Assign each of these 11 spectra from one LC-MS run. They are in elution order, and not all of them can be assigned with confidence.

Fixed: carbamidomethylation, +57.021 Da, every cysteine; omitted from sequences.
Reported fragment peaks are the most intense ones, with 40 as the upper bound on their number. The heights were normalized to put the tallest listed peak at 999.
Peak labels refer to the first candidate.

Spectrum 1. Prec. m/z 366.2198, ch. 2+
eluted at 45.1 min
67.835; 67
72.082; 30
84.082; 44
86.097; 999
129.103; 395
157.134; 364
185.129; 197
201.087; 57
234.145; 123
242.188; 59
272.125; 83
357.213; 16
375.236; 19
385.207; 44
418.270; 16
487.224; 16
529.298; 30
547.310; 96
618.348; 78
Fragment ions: 234.145 -> y2 +KS | 418.270 -> y4 +AL | 547.310 -> y5 +E | 618.348 -> y6 +A | 185.129 -> b2 +LA | 385.207 -> b4 +EA | 529.298 -> y5-H2O | 157.134 -> a2 | 357.213 -> precursor-H2O²⁺ | 201.087 -> int. AE | 242.188 -> int. LK | 272.125 -> int. AEA | 84.082 -> imm(K-NH3) | 86.097 -> imm(L/I)
Ranked matches:
* LAEALKS (secure, 99%)
PTMs: none
Precursor mass error: +3.5 ppm
Source protein: ATP synthase subunit delta (atpH, Q88BX1)
Location: 172-178
Taxon: Pseudomonas putida
Precursor neutral mass: 730.425 Da

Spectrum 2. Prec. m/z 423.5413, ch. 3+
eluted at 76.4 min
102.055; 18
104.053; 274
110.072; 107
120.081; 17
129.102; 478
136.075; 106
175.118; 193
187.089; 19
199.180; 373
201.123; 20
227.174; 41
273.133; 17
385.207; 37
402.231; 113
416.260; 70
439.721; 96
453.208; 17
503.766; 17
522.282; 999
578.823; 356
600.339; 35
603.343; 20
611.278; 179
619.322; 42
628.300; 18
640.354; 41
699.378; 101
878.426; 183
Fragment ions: 175.118 -> y1 +R | 453.208 -> y3 +YD | 611.278 -> y5 +GT | 878.426 -> y8 +PGI | 439.721 -> y8²⁺ | 503.766 -> y9²⁺ +K | 273.133 -> b5²⁺ | 187.089 -> b3-H2O²⁺ | 104.053 -> imm(M) | 136.075 -> imm(Y)
Ranked matches:
* MMKPGIGTYDR (secure, 99%)
PTMs: none
Precursor mass error: -2.6 ppm
Source protein: UPF0313 protein PP_4872 (PP_4872, Q88DF3)
Location: 534-544
Taxon: Pseudomonas putida
Precursor neutral mass: 1267.602 Da

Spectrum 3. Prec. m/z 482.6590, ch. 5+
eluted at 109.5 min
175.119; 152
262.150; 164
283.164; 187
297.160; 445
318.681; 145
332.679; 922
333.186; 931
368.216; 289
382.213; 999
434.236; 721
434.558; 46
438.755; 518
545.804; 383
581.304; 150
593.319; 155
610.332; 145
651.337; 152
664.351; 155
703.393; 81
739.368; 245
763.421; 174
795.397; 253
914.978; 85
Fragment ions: 175.119 -> y1 +R | 262.150 -> y2 +S | 333.186 -> y3 +A | 434.236 -> y4 +T | 581.304 -> y5 +F | 593.319 -> b5 | 297.160 -> b5²⁺ | 664.351 -> b6 +A | 332.679 -> b6²⁺ | 763.421 -> b7 +V | 382.213 -> b7²⁺ | 438.755 -> b8²⁺ +I | 545.804 -> b10²⁺ +VD | 914.978 -> b16²⁺ | 610.332 -> b16³⁺ | 651.337 -> y11-H2O²⁺ | 739.368 -> int. PVRQEE
Ranked matches:
* GRLEHAVIVDPVRQEEFTASR (probable, 90%)
* GRLEHAVVLDPVRQEEFTASR (outside chance, 10%)
PTMs: none
Precursor mass error: +1.1 ppm
Source protein: Inositol-1-monophosphatase (suhB, Q88PL2)
Location: 112-132
Taxon: Pseudomonas putida
Precursor neutral mass: 2408.259 Da

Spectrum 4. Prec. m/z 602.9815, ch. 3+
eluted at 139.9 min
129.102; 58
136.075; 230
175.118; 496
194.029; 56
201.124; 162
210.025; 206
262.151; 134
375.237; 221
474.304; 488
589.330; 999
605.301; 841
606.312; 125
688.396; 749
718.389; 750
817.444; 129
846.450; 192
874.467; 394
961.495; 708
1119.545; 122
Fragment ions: 175.118 -> y1 +R | 262.151 -> y2 +S | 375.237 -> y3 +L | 474.304 -> y4 +V | 589.330 -> y5 +D | 688.396 -> y6 +V | 817.444 -> y7 +E | 874.467 -> y8 +G | 961.495 -> y9 +S | 605.301 -> b5 | 718.389 -> b6 +L | 846.450 -> b7 +Q | 1119.545 -> b10 +SGE | 201.124 -> int. LS
Ranked matches:
* ERFTALQSGEVDVLSR (secure, 99%)
PTMs: none
Precursor mass error: -2.5 ppm
Source protein: Amino-acid ABC transporter-binding protein YhdW (yhdW, Q88NB5)
Location: 89-104
Taxon: Pseudomonas putida
Precursor neutral mass: 1805.923 Da

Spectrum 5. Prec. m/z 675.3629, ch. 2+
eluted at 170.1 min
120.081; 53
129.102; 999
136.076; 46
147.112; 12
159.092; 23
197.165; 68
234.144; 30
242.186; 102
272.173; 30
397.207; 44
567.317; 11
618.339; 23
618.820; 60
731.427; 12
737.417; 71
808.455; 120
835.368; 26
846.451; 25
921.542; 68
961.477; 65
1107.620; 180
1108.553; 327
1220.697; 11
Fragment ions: 272.173 -> y2 +PR | 618.339 -> y5 +FQA | 731.427 -> y6 +L | 846.451 -> y7 +D | 961.477 -> y8 +D | 1108.553 -> y9 +F | 618.820 -> y10²⁺ +K | 242.186 -> b2 +LK | 120.081 -> imm(F)
Ranked matches:
* LKFDDLFQAPR (secure, 99%)
PTMs: none
Precursor mass error: -2.0 ppm
Source protein: LolC (lolC, Q88KY5)
Location: 227-237
Taxon: Pseudomonas putida
Precursor neutral mass: 1348.711 Da

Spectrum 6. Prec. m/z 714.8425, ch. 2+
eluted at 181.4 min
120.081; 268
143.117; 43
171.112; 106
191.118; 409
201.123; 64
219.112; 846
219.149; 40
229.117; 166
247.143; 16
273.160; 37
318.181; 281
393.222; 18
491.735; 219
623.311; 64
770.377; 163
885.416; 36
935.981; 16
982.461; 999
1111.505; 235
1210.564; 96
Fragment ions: 393.222 -> y3 +FAR | 623.311 -> y5 +TE | 770.377 -> y6 +F | 885.416 -> y7 +D | 982.461 -> y8 +P | 491.735 -> y8²⁺ | 1111.505 -> y9 +E | 1210.564 -> y10 +V | 219.112 -> b2 +AF | 318.181 -> b3 +V | 191.118 -> a2 | 201.123 -> int. VE-CO | 219.149 -> int. FV-CO | 229.117 -> int. VE | 247.143 -> int. FV | 120.081 -> imm(F)
Ranked matches:
* AFVEPDFTEFAR (secure, 99%)
PTMs: none
Precursor mass error: -1.2 ppm
Source protein: 2,3-bisphosphoglycerate-independent phosphoglycerate mutase (gpmI, Q88CX4)
Location: 269-280
Taxon: Pseudomonas putida
Precursor neutral mass: 1427.670 Da

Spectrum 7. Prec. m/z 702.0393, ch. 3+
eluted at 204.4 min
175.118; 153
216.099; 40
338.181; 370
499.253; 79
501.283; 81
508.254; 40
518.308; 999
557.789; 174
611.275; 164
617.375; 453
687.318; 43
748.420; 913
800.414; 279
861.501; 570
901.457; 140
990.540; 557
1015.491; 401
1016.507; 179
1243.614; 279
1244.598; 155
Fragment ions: 175.118 -> y1 +R | 518.308 -> y4 +PFV | 617.375 -> y5 +V | 748.420 -> y6 +M | 861.501 -> y7 +I | 990.540 -> y8 +E | 499.253 -> b4 | 687.318 -> b6 +MG | 800.414 -> b7 +L | 901.457 -> b8 +T | 1015.491 -> b9 +N | 508.254 -> b9²⁺ | 557.789 -> b10²⁺ +V | 1243.614 -> b11 +E | 501.283 -> y4-NH3 | 216.099 -> int. TN
Ranked matches:
* VRNEMGLTNVEIMVPFVR (secure, 99%)
PTMs: none
Precursor mass error: -0.4 ppm
Source protein: Phosphoenolpyruvate synthase (ppsA, Q88L53)
Location: 629-646
Taxon: Pseudomonas putida
Precursor neutral mass: 2103.096 Da

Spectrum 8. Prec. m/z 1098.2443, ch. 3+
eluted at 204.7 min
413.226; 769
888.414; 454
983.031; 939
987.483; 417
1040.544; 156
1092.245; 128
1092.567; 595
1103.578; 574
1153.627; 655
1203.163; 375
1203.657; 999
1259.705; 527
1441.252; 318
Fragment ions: 413.226 -> y3 +HTR | 983.031 -> y18²⁺ | 1040.544 -> y19²⁺ +D | 1153.627 -> y21²⁺ +LL | 1203.163 -> y22²⁺ +V | 1259.705 -> y23²⁺ +L | 888.414 -> b8 | 987.483 -> b9 +V | 1092.245 -> precursor-H2O³⁺ | 1092.567 -> precursor-NH3³⁺ | 1203.657 -> y22²⁺+i
Ranked matches:
* MAEEGEKLVLLDGQEVALRADTLVIADHTR (uncertain, 60%)
* other (uncertain, 40%)
Precursor neutral mass: 3291.711 Da

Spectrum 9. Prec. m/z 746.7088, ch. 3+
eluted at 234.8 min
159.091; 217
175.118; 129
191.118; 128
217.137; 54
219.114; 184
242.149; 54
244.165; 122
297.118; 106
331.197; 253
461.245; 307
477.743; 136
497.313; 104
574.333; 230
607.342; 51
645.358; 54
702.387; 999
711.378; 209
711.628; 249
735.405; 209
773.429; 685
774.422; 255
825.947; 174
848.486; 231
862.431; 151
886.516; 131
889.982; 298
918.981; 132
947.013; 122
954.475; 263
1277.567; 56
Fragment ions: 244.165 -> y2 +PK | 331.197 -> y3 +S | 607.342 -> y5 +YL | 735.405 -> y6 +Q | 848.486 -> y7 +L | 219.114 -> b2 +FA | 1277.567 -> b11 | 954.475 -> b16²⁺ | 711.378 -> y12-H2O²⁺ | 191.118 -> a2
Ranked matches:
* FAMSSFKDESFILQYLSPK (probable, 90%)
PTMs: none
Precursor mass error: -1.5 ppm
Source protein: Type IV piliation protein (ycgB, Q88QU1)
Location: 371-389
Taxon: Pseudomonas putida
Precursor neutral mass: 2237.105 Da

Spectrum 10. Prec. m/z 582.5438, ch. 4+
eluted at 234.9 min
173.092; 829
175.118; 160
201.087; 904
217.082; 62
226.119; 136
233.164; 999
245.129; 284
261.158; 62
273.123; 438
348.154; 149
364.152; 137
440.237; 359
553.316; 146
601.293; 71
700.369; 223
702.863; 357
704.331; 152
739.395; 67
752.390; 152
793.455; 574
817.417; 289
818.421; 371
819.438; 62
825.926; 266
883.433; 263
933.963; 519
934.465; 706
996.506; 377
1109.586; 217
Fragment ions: 175.118 -> y1 +R | 440.237 -> y3 +HQ | 553.316 -> y4 +L | 739.395 -> y5 +W | 996.506 -> y8 +DAA | 1109.586 -> y9 +L | 702.863 -> y12²⁺ +ASH | 752.390 -> y13²⁺ +V | 825.926 -> y14²⁺ +F | 883.433 -> y15²⁺ +D | 933.963 -> y16²⁺ +T | 201.087 -> b2 +AE | 348.154 -> b3 +F | 817.417 -> y14-NH3²⁺ | 173.092 -> a2 | 217.082 -> int. TD | 233.164 -> int. FI-CO | 261.158 -> int. FI | 364.152 -> int. TDF | 934.465 -> y16²⁺+i
Ranked matches:
* AEFITDFVASHLDAAWLHQR (secure, 99%)
PTMs: none
Precursor mass error: -1.4 ppm
Source protein: Phosphate acetyltransferase (pta, Q88PS4)
Location: 341-360
Taxon: Pseudomonas putida
Precursor neutral mass: 2326.146 Da

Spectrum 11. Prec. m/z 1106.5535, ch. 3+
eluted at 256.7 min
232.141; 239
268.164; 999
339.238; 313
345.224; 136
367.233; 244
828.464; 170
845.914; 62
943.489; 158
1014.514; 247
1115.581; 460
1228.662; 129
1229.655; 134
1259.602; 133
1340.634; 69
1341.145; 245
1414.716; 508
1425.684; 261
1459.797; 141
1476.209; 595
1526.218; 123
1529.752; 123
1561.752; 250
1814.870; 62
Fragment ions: 232.141 -> y2 +GR | 345.224 -> y3 +L | 828.464 -> y7 | 943.489 -> y8 +D | 1115.581 -> y10 +TA | 1228.662 -> y11 +L | 1414.716 -> y13 +GE | 1529.752 -> y14 +D | 1814.870 -> y17 +ADV | 1340.634 -> y24²⁺ | 1425.684 -> y26²⁺ +GL | 1476.209 -> y27²⁺ +T | 268.164 -> b3 +VPA | 367.233 -> b4 +V | 339.238 -> a4 | 1229.655 -> y11+i
Ranked matches:
* VPAVTGLYAEFAHFADVDGELTADQQQVLGR (probable, 90%)
PTMs: none
Precursor mass error: +0.7 ppm
Source protein: Phosphoribosylformylglycinamidine synthase (purL, Q88P16)
Location: 26-56
Taxon: Pseudomonas putida
Precursor neutral mass: 3316.639 Da

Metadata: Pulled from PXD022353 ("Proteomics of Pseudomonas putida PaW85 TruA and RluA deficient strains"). This one is from Pseudomonas putida KT2440. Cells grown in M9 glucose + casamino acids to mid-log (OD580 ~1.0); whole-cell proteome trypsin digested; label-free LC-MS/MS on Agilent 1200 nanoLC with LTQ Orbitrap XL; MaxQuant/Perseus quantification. The sample: strain: PaW85 (KT2440 isogenic); material: whole cells; genotype: truA deletion; medium: M9 glucose + casamino acids; time: mid-log phase. The proteins had been digested by trypsin. Source instrument: LTQ Orbitrap XL.